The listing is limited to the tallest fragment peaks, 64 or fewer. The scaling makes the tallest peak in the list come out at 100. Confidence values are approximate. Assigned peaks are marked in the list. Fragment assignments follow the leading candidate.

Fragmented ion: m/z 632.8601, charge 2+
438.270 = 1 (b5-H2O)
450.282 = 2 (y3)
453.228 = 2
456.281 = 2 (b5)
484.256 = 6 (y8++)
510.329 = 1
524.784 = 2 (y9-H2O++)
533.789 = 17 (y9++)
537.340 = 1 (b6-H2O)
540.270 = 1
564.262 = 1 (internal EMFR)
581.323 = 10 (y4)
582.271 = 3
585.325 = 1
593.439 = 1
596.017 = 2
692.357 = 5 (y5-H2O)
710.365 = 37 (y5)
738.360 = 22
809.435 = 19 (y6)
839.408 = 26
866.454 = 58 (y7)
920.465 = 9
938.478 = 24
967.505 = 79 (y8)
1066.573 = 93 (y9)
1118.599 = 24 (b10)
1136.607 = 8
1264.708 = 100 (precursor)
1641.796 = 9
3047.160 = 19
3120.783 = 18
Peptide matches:
- VVVTGVEMFRK	confident
Modified residues: none
Chemical formula: C57H97N15O15S
Calculated monoisotopic mass: 1263.7009 Da
Share of listed intensity explained: 76%
Backbone bonds with an ion: 8 of 10
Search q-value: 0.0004
From protein: Elongation factor Tu (tuf1, Q18CE4)
Location: 257-267
Residues the ladder does not order: F9-R10

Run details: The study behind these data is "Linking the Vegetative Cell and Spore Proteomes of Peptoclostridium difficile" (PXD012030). Origin (species): Clostridioides difficile 630. The sample: strain: 630; method: 15N metabolic labelling; ZIC-HILIC fractionation; nanoLC FT-ICR MS/MS. Proteins were proteolysed with trypsin.